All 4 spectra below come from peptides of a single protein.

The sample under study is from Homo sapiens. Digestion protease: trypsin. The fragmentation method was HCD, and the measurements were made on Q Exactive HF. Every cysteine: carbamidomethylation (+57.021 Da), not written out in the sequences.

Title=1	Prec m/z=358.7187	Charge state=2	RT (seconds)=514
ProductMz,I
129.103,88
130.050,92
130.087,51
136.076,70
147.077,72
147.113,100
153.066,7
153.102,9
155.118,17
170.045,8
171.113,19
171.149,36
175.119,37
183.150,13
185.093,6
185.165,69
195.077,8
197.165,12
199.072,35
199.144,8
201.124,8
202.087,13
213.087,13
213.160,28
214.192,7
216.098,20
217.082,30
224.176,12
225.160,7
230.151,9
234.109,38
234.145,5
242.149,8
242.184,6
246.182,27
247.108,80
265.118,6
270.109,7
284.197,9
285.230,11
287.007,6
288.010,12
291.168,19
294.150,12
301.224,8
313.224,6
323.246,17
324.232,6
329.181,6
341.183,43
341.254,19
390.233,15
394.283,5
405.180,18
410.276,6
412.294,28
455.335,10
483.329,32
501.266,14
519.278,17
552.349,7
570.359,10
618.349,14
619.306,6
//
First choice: KLVAASQ
How sure: 98%
Explained peaks:
  130.050 y1-NH3
  147.077 y1
  214.192 a2
  216.098 y2-H2O
  217.082 y2-NH3
  224.176 b2-H2O
  225.160 b2-NH3
  234.109 y2
  242.149 internal VAA
  242.184 b2
  284.197 internal LVA
  323.246 b3-H2O
  324.232 b3-NH3
  329.181 internal VAAS
  341.254 b3
  394.283 b4-H2O
  412.294 b4
  455.335 a5
  483.329 b5
  552.349 b6-H2O
  570.359 b6

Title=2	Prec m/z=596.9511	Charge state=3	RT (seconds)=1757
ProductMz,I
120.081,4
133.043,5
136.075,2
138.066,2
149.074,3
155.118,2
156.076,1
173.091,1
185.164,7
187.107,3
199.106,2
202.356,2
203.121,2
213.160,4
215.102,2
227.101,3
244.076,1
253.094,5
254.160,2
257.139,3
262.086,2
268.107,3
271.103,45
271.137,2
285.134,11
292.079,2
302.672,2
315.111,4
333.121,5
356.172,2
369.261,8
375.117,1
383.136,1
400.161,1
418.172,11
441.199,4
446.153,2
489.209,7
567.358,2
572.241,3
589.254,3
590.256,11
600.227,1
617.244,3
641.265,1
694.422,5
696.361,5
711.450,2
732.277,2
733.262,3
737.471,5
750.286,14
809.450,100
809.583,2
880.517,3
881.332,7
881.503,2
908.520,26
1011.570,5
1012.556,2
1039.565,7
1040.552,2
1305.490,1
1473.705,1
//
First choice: LVRPEVDVMCTAFHD
How sure: 99%
Explained peaks:
  120.081 Imm-F
  133.043 Imm-C(cam)
  173.091 internal TA
  185.164 a2
  187.107 internal VD-CO
  199.106 internal PE-CO
  213.160 b2
  215.102 internal VD
  227.101 internal PE
  244.076 internal CT-H2O
  253.094 y2-H2O
  254.160 internal RP
  257.139 internal FH-CO
  262.086 internal CT
  271.103 y2
  285.134 internal FH
  292.079 internal MC
  315.111 internal CTA-H2O
  333.121 internal CTA
  356.172 internal AFH
  369.261 b3
  400.161 y3-H2O
  418.172 y3
  441.199 internal PEVD
  489.209 y4
  572.241 y5-H2O
  590.256 y5
  694.422 b6
  732.277 y6-H2O
  750.286 y6
  809.450 b7
  881.332 y7
  908.520 b8
  1011.570 a9
  1039.565 b9

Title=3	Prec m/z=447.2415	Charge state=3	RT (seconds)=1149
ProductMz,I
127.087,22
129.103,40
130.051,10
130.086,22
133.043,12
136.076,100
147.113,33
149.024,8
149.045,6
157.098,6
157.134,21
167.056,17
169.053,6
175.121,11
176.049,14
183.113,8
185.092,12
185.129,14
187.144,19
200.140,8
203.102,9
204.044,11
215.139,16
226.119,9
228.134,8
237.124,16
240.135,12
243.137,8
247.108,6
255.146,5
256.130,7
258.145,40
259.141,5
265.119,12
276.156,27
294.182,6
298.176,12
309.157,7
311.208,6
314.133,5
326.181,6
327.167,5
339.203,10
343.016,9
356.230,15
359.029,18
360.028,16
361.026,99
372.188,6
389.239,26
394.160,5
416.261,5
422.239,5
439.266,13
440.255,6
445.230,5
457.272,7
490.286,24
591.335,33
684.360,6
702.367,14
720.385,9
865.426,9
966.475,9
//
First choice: (+43.01)-LAKTYETTLEK
How sure: 90%
Explained peaks:
  129.103 a1
  130.086 y1-NH3
  136.076 Imm-Y
  147.113 y1
  157.098 b1
  185.092 internal TT-H2O
  187.144 internal TL-CO
  200.140 a2
  203.102 internal TT
  215.139 internal TL
  228.134 b2
  237.124 internal TY-CO
  247.108 internal TY-H2O
  258.145 y2-H2O
  265.119 internal TY
  276.156 y2
  339.203 b3-NH3
  356.230 b3
  389.239 y3
  394.160 internal TYE
  439.266 b4-H2O
  440.255 b4-NH3
  445.230 internal ETTL
  457.272 b4
  490.286 y4
  591.335 y5
  702.367 y6-H2O
  720.385 y6
  865.426 y7-H2O
  966.475 y8-H2O

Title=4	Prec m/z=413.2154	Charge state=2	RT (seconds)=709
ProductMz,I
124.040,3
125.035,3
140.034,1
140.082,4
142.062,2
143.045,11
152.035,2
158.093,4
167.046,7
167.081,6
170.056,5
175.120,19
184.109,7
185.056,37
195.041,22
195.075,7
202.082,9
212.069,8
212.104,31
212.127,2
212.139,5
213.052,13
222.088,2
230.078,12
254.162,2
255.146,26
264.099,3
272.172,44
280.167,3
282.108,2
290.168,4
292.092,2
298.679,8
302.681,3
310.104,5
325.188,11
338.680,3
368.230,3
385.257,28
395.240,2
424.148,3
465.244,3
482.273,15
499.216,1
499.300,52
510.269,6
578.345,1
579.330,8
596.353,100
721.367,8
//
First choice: DNPNLPR
How sure: 99%
Explained peaks:
  158.093 y1-NH3
  175.120 y1
  184.109 internal NP-CO
  202.082 a2
  212.069 b2-H2O
  212.104 internal NP
  213.052 b2-NH3
  230.078 b2
  254.162 y2-H2O
  255.146 y2-NH3
  272.172 y2
  290.168 y5-NH3²⁺
  298.679 y5²⁺
  310.104 b3-NH3
  325.188 internal PNL
  368.230 y3-NH3
  385.257 y3
  424.148 b4-NH3
  482.273 y4-NH3
  499.300 y4
  579.330 y5-NH3
  596.353 y5

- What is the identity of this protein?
  Albumin (ALB, P02768).

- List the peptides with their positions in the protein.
  DNPNLPR (132-138), LVRPEVDVMCTAFHD (139-153), LAKTYETTLEK (373-383), KLVAASQ (598-604).

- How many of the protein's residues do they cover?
  The peptides include 40 of the 609 residues of the protein (7%).